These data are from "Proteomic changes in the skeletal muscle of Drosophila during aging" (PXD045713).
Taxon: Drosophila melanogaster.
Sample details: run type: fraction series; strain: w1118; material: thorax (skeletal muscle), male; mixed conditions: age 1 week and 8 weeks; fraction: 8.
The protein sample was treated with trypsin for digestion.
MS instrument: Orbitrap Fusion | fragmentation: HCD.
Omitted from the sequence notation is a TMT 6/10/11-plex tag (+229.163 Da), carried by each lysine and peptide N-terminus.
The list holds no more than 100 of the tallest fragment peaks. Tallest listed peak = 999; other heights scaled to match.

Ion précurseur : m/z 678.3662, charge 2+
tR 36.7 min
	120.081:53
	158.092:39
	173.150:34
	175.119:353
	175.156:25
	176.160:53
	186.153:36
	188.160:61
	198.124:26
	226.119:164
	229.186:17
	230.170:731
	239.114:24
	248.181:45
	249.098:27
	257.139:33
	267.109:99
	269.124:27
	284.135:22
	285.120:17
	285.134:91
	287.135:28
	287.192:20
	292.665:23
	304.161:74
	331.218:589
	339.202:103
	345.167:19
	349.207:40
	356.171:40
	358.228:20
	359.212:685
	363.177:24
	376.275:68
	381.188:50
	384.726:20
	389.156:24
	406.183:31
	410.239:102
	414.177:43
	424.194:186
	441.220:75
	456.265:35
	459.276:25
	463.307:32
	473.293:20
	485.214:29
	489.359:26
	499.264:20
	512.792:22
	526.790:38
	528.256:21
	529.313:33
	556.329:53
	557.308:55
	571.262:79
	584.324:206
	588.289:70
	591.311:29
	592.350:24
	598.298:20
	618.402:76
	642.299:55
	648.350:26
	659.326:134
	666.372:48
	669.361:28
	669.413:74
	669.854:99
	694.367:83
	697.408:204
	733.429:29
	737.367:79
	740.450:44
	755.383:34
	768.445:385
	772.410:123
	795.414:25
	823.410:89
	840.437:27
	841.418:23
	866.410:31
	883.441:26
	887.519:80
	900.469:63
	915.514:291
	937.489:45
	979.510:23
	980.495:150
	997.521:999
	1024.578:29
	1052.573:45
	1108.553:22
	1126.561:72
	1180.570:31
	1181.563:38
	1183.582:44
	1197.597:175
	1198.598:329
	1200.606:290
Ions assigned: y1 +R at 175.119, y2 +E at 304.161, y3 +H at 441.220, y4 +F at 588.289, y5 +A at 659.326, y6 +L at 772.410, y7 +Q at 900.469, y8 +P at 997.521, y8²⁺ at 499.264, b1 +E at 359.212, b2 +P at 456.265, b3 +Q at 584.324, b4 +L at 697.408, b5 +A at 768.445, b6 +F at 915.514, b7 +H at 1052.573, b7²⁺ at 526.790, b8²⁺ +E at 591.311, y1-NH3 at 158.092, y2-NH3 at 287.135, y3-NH3 at 424.194, y4-NH3 at 571.262, y5-NH3 at 642.299, y6-NH3 at 755.383, y7-NH3 at 883.441, y8-H2O at 979.510, y8-NH3 at 980.495, a1 at 331.218, a3 at 556.329, a4 at 669.413, a5 at 740.450, a6 at 887.519, a7 at 1024.578, precursor-H2O²⁺ at 669.361, precursor-NH3²⁺ at 669.854, int(PQ-CO) at 198.124, int(PQ) at 226.119, int(HE-CO) at 239.114, int(HE-H2O) at 249.098, int(FH-CO) at 257.139, int(HE) at 267.109, int(FH) at 285.134, int(PQL) at 339.202, int(AFH) at 356.171, int(PQLA) at 410.239, int(FHE) at 414.177, int(AFHE) at 485.214, int(PQLAF) at 557.308, int(PQLAFH) at 694.367, immonium F at 120.081, whole tag at 230.170
Possible peptides:
  EPQLAFHER (very strong, 99%)
Mods: only the fixed ones; Error: -1.3 ppm; Bonds covered: 8 of 8; Protein match: Probable 26S proteasome non-ATPase regulatory subunit 3 (Rpn3, P25161); Residues: 432-440; Protein's organism: Drosophila melanogaster; Order not fixed by the main ion series: none